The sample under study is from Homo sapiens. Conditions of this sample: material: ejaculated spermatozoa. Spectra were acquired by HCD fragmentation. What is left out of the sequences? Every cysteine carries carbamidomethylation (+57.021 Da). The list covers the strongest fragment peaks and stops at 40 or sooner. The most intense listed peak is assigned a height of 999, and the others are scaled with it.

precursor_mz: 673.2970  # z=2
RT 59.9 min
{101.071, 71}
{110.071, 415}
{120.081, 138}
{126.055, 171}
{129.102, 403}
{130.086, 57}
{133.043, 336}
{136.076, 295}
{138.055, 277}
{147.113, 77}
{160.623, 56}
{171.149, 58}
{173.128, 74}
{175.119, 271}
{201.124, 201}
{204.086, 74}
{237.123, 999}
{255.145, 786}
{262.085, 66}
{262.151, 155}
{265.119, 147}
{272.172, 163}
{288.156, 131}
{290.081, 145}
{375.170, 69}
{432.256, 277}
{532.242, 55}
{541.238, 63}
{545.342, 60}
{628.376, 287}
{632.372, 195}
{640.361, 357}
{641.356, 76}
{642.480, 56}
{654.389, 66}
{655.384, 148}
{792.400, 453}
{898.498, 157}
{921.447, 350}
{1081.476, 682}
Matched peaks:
175.119  y1
262.151  y2
432.256  y4
545.342  y5
632.372  y6
792.400  y7
921.447  y8
1081.476  y9
541.238  y9 2+
265.119  b2
532.242  y9-H2O 2+
237.123  a2
173.128  internal SL-CO
201.124  internal SL
262.085  internal CE-CO
290.081  internal CE
133.043  imm(C(cam))
136.076  imm(Y)
Assignment: TYCECSLGLSR (99%)
PTMs: only the fixed ones
Calculated monoisotopic mass: 1344.5802 Da
Organism: Homo sapiens
Order not shown by the fragments: T1-Y2, G8-L9